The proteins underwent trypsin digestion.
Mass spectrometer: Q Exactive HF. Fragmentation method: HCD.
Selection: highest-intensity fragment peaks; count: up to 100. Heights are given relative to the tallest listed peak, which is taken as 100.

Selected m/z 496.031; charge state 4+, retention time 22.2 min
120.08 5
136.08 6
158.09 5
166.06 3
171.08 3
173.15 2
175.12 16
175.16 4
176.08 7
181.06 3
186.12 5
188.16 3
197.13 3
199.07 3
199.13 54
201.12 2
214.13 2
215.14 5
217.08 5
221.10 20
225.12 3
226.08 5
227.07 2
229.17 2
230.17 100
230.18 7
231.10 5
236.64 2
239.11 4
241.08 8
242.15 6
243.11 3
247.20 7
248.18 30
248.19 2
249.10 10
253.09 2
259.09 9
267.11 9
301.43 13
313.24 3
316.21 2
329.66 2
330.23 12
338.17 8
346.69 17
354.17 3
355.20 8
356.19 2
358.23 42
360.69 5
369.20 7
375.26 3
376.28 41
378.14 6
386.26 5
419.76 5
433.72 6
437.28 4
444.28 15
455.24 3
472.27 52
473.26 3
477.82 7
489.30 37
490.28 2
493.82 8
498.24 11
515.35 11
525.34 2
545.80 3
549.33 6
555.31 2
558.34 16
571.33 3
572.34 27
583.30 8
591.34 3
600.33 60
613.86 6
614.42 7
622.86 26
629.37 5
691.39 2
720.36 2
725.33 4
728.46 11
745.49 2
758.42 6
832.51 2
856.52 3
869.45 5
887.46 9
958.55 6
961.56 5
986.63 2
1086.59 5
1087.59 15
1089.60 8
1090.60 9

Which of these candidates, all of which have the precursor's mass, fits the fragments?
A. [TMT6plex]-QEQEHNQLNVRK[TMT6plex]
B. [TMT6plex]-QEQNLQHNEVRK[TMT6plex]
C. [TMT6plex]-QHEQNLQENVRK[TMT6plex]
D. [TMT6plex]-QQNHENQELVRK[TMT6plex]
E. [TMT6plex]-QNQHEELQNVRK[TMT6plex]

It's E: [TMT6plex]-QNQHEELQNVRK[TMT6plex].

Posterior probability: 0.99
Annotation: y1 (376.28) | y4 (745.49) | y5^2+ (437.28) | y6 (986.63) | y6^2+ (493.82) | y7^2+ (558.34) | y8^2+ (622.86) | y9^2+ (691.39) | b1 (358.23) | b2 (472.27) | b3 (600.33) | b4^2+ (369.20) | b5^2+ (433.72) | b6^2+ (498.24) | y2-NH3 (515.35) | y3-NH3 (614.42) | y4-NH3 (728.46) | y5-NH3 (856.52) | y7-H2O^2+ (549.33) | y8-H2O^2+ (613.86) | b2-NH3 (455.24) | b3-NH3 (583.30) | b4-NH3 (720.36) | b4-NH3^2+ (360.69) | a1 (330.23) | a2 (444.28) | a3 (572.34) | int EE-CO (231.10) | int HE-CO (239.11) | int EE-H2O (241.08) | int LQ (242.15) | int NQ (243.11) | int HE-H2O (249.10) | int EE (259.09) | int HE (267.11) | int LQN (356.19) | intact tag (230.17)